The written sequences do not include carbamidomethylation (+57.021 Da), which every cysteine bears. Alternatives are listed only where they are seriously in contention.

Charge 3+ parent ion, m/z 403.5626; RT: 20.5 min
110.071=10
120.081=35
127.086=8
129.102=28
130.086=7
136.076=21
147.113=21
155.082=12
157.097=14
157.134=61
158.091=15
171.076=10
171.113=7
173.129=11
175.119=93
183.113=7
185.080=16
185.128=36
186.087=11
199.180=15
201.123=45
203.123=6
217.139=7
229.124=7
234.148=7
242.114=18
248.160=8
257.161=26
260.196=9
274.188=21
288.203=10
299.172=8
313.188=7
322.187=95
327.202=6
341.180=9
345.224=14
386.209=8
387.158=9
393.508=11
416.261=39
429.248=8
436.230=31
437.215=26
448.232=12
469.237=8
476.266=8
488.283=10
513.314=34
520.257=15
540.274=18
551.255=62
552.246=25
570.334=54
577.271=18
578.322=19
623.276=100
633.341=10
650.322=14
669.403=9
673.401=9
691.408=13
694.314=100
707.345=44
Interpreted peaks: y1 (175.119) | y6 (570.334) | y4 (416.261) | y5 (513.314) | y5++ (257.161) | internal-P[Oxidation]GA (242.114) | b6 (540.274) | y1-NH3 (158.091) | y3 (345.224) | y2 (288.203) | y7 (669.403) | internal-P[Oxidation]GAV (341.180) | b5 (469.237) | b3 (299.172) | b2 (171.113)
Sequences that fit: {"IGQP[Oxidation]GAVGPAGIR": 0.70}

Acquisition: Sampled organism(s): Bos taurus. The sample: strain: Holstein; material: rumen epithelium. Protease for the digest: trypsin. Instrument = Q Exactive HF; fragmentation = HCD.